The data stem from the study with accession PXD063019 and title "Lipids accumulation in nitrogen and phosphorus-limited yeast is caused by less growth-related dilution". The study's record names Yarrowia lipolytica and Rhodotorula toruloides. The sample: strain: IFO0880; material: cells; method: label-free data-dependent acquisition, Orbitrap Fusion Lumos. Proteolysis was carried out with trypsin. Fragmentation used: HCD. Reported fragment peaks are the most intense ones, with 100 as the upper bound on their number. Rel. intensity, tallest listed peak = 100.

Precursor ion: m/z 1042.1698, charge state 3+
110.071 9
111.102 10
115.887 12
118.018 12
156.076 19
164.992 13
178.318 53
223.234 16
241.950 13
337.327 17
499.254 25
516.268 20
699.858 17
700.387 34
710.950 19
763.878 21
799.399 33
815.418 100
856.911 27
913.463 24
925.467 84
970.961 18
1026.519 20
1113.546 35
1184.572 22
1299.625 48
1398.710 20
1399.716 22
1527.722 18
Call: GHHIAALDPLNMQQADLDASTPSELTIEH
Estimated confidence: secure, 99%
Mods: none
Chemical formula: C133H210N38O47S
Calculated monoisotopic mass: 3123.4931 Da
Precursor mass error: -1.8 ppm
Intensity explained: 79%
Bonds covered: 14 of 28
Order taken from the database: G1-A5, A6-L7, P9-Q13, P22-L25, T26-E28
Annotated peaks: 156.076 = y1, 499.254 = y4, 925.467 = y8, 1026.519 = y9, 1113.546 = y10, 1184.572 = y11, 1299.625 = y12, 1527.722 = y14, 516.268 = b5, 700.387 = b7, 815.418 = b8, 1398.710 = b13, 699.858 = b13++, 763.878 = b14++, 799.399 = b15++, 856.911 = b16++, 913.463 = b17++, 970.961 = b18++, 110.071 = Imm-H, 1399.716 = b13 13C